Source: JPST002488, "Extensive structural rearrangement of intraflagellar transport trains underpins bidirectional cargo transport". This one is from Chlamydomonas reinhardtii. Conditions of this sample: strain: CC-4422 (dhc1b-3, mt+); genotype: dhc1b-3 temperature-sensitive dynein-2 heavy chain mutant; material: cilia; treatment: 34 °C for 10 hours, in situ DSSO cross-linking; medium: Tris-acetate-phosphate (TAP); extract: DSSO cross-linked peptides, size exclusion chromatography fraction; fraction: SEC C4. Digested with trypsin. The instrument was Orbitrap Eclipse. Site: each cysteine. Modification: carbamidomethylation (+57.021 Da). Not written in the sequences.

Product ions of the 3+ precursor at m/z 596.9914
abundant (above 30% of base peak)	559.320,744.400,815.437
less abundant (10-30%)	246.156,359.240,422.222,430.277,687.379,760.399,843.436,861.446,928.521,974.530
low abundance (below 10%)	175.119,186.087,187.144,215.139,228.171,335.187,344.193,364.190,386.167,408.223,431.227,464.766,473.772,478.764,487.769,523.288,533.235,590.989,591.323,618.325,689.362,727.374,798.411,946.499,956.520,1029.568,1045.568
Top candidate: VKFGDAAATLAGQEAIAR
Probability: 0.99
Also possible: none in contention
Mods: none; Intensity explained: 98%; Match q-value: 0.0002; Neutral mass: 1787.952 Da; Residues the ladder does not order: V1-K2, F3-A6
Peak identities:
175.119 y1
186.087 int(GQ)
187.144 int(TL-CO)
215.139 int(TL)
228.171 b2
246.156 y2
335.187 y6-H2O^2
344.193 y6^2
359.240 y3
364.190 y7-NH3^2
386.167 int(AGQE)
408.223 y8^2
422.222 b9-H2O^2
430.277 y4
431.227 b9^2
464.766 y9^2
478.764 b10-H2O^2
487.769 b10^2
523.288 b11^2
559.320 y5
590.989 p-H2O^3
591.323 p-H2O^3 13C
618.325 b6
687.379 y6
689.362 b7
727.374 y7-NH3
744.400 y7
760.399 b8
798.411 y8-NH3
815.437 y8
843.436 b9-H2O
861.446 b9
928.521 y9
956.520 b10-H2O
974.530 b10
1029.568 y10
1045.568 b11